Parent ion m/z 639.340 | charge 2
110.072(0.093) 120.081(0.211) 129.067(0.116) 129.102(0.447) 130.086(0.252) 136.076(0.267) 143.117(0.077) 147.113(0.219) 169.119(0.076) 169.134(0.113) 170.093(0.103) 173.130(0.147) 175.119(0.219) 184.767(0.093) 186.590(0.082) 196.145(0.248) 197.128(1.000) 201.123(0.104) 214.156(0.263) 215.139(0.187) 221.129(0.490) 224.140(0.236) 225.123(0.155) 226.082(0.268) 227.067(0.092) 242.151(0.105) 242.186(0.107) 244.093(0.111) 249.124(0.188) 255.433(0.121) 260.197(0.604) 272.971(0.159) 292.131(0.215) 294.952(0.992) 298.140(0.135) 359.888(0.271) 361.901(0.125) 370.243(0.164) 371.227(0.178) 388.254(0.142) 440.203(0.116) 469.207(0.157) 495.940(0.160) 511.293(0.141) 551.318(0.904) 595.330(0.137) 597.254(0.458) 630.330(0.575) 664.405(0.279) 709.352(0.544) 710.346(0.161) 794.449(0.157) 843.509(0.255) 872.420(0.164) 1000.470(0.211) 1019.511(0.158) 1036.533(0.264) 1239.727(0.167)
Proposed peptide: QLENEIYQIK
P(correct): 99%
Runners-up: n/a
Theoretical neutral mass: 1276.6663 Da; Bond coverage: 6 of 9; Organism: Homo sapiens
Ions assigned: 129.102 y(1)-H2O, 130.086 y(1)-NH3, 136.076 imm(Y), 147.113 y(1), 214.156 a(2), 224.140 b(2)-H2O, 225.123 b(2)-NH3, 226.082 int(EN-H2O), 242.151 b(2), 242.186 y(2)-H2O, 244.093 int(EN), 260.197 y(2), 292.131 int(YQ), 370.243 y(3)-H2O, 371.227 y(3)-NH3, 388.254 y(3), 551.318 y(4), 597.254 b(5)-NH3, 630.330 parent-H2O++, 664.405 y(5), 709.352 b(6)-H2O, 872.420 b(7)-H2O, 1000.470 b(8)-H2O, 1019.511 y(8)-NH3, 1036.533 y(8)

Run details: The biological material was derived from Homo sapiens. Tandem mass spectra were obtained by HCD.